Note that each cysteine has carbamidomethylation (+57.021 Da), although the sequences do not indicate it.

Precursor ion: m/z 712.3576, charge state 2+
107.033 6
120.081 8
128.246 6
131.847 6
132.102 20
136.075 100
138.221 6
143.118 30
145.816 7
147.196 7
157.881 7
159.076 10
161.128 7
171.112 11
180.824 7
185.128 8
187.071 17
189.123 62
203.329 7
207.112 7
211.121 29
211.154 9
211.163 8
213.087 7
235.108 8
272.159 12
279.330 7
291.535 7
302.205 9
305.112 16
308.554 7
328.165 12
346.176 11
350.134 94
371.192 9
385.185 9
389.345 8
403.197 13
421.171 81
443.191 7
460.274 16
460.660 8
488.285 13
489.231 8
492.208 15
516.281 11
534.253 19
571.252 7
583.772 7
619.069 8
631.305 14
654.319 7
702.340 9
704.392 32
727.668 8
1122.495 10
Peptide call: DAYAIADPFTGLGL
Match probability: 99%
Competing matches: -
Molecular formula: C66H98N14O21
Calculated monoisotopic mass: 1422.7031 Da
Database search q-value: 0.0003
Protein match: Arsenite methyltransferase (LOC116293296, A0A6P8HJL2)
Location: 335-348
Observed mass: 1422.701 Da
Fragment ions: imm(F) 120.081; y1 132.102; imm(Y) 136.075; a2 159.076; y2-H2O 171.112; internal AI 185.128; b2 187.071; y2 189.123; internal AY-CO 207.112; internal DP 213.087; internal AY 235.108; internal TGL 272.159; y3 302.205; internal PFT-H2O 328.165; internal PFT 346.176; b3 350.134; internal AIAD 371.192; internal PFTG 403.197; b4 421.171; y5 460.274; internal PFTGL 516.281; b5 534.253; y7 704.392; b11 1122.495

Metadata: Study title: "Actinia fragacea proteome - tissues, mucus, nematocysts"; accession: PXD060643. The specimen is from Actinia fragacea. Sample details: material: nematocysts; extract: SDT buffer protein extract, trypsin digest. Digested with trypsin. The peptides were measured on Q Exactive HF.